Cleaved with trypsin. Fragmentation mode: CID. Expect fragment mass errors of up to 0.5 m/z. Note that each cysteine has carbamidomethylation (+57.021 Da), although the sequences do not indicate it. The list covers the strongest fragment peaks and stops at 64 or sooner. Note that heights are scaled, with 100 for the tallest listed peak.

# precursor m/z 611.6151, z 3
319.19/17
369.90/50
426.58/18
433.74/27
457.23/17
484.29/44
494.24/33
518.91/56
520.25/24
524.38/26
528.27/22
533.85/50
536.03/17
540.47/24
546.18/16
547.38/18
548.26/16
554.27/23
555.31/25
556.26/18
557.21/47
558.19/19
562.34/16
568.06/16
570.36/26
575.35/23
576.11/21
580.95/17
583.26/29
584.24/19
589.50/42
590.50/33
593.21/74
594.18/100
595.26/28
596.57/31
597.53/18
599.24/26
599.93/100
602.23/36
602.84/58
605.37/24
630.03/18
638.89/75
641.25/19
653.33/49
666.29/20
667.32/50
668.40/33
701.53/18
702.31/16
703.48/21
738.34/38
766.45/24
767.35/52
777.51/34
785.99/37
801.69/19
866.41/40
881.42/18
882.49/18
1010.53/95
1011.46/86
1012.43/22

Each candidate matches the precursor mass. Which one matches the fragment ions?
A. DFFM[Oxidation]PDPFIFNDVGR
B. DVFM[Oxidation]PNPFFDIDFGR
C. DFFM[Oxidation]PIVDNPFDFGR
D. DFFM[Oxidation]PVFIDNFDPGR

Candidate C. Totals of matched b and y ions: 6 for A, 2 for B, 13 for C and 5 for D.

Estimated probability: 99%
Peak assignments: y6++ at 369.90, b7++ at 433.74, y8++ at 484.29, y4+ at 494.24, y9++ at 533.85, b4+ at 557.21, b4+ iso1 at 558.19, y11++ at 638.89, y5+ at 641.25, y6+ at 738.34, b6+ at 767.35, y13++ at 785.99, b13++ at 801.69, b7+ at 866.41